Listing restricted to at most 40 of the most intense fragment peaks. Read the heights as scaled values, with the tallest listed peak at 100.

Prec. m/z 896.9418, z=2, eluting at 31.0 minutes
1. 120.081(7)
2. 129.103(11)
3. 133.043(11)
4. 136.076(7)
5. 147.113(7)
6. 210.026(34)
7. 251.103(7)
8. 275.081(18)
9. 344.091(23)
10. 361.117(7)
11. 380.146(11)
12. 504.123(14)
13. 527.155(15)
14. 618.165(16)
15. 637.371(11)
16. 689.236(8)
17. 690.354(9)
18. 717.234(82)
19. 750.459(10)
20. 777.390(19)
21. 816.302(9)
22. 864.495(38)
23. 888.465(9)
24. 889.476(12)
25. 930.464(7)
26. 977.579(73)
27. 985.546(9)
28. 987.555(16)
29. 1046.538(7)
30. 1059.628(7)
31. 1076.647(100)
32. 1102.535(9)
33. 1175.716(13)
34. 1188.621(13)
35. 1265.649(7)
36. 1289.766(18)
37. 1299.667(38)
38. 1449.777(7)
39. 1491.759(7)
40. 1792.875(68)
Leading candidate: C(pyrocam)AEC(cam)NVVLNLNTFKK
How sure: moderate
Measured neutral mass: 1791.869 Da
Annotated peaks:
- 120.081: immonium F
- 129.103: y1-H2O
- 133.043: immonium C(cam)
- 147.113: y1
- 275.081: int C(cam)N
- 344.091: b3
- 361.117: int AEC(cam)
- 504.123: b4
- 618.165: b5
- 637.371: y5
- 689.236: a6
- 717.234: b6
- 750.459: y6
- 816.302: b7
- 864.495: y7
- 977.579: y8
- 1059.628: y9-NH3
- 1076.647: y9
- 1175.716: y10
- 1289.766: y11
- 1449.777: y12
- 1792.875: precursor

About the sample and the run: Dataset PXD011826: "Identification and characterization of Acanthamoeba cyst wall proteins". Sample species: Acanthamoeba castellanii str. Neff. Proteins were cut into peptides with trypsin.